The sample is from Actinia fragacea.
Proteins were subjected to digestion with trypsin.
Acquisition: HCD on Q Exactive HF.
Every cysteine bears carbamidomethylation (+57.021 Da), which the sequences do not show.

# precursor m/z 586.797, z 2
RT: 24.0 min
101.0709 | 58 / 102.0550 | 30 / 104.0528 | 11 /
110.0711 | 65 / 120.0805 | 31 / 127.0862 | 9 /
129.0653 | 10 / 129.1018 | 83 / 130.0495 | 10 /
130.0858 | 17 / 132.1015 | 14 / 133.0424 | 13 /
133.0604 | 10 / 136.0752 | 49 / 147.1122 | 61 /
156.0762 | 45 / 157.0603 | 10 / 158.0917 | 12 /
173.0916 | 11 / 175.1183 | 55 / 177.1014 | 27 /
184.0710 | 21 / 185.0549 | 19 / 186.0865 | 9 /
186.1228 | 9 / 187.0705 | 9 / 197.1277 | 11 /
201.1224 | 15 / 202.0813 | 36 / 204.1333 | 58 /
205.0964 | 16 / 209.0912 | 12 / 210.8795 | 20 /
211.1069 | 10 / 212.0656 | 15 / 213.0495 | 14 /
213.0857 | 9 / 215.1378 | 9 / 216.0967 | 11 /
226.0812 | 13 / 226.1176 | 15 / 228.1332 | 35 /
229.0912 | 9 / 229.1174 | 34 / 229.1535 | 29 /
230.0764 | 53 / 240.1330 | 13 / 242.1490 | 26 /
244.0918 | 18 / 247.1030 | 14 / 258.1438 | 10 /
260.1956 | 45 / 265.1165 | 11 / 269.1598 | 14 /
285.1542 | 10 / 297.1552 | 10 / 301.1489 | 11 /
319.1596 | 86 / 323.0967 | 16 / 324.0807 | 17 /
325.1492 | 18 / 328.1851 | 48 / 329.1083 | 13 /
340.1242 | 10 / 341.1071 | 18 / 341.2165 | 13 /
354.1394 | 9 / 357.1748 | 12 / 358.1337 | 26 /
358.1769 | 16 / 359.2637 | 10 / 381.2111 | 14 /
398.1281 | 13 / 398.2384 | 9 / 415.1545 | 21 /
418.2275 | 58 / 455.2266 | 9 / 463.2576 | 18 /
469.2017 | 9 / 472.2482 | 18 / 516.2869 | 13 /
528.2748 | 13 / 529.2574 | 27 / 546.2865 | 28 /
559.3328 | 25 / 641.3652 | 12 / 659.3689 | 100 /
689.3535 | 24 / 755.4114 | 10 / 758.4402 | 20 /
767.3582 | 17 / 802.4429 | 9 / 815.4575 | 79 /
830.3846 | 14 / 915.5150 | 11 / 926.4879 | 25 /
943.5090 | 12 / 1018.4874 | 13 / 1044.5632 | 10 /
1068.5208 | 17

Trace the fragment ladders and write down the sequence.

For precursor m/z 586.797 and charge 2+: neutral mass 1171.579 Da.

Beginning at water plus a proton (19.018), read the y ions from the C-terminus:
y1 147.1122: +128.0944 = K
y2 204.1333: +57.0211 = G
y3 319.1596: +115.0263 = maybe D
y4 418.2275: +99.0679 = V
y5 546.2865: +128.0590 = Q
y6 659.3689: +113.0824 = L/I
y7 758.4402: +99.0713 = V
y8 815.4575: +57.0173 = G
y9 943.5090: +128.0515 = Q
Intact peptide (MH+) less the final y ion: 229.08 = a gap consistent with D + N

Reading the b ions from the N-terminus, with a proton (1.007) as the start:
b2 230.0764: +229.0691 = a gap consistent with D + N
b3 358.1337: +128.0573 = Q
b4 415.1545: +57.0208 = G

Combined: <229.0691>QGVLQV<115.0263>GK. These steps give only the mass of each gap. Leu and Ile weigh the same, so both are written L.

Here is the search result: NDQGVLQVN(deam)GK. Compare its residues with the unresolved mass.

ND accounts for the 229.0691 gap (calc. 229.070).
N(deam) accounts for the 115.0263 gap (calc. 115.027).
Whole peptide: calculated 1171.583 Da, measured 1171.579.

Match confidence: confident
Fragment ions:
m/z 101.07: imm. Q
m/z 129.10: y1-H2O
m/z 130.09: y1-NH3
m/z 147.11: y1
m/z 186.12: y2-H2O
m/z 202.08: a2
m/z 204.13: y2
m/z 212.07: b2-H2O
m/z 213.05: b2-NH3
m/z 230.08: b2
m/z 285.15: internal QGV
m/z 301.15: y3-H2O
m/z 319.16: y3
m/z 340.12: b3-H2O
m/z 341.11: b3-NH3
m/z 341.22: internal VLQ
m/z 358.13: b3
m/z 398.13: b4-NH3
m/z 398.24: internal QGVL
m/z 415.15: b4
m/z 418.23: y4
m/z 529.26: y5-NH3
m/z 546.29: y5
m/z 659.37: y6
m/z 758.44: y7
m/z 815.46: y8
m/z 926.49: y9-NH3
m/z 943.51: y9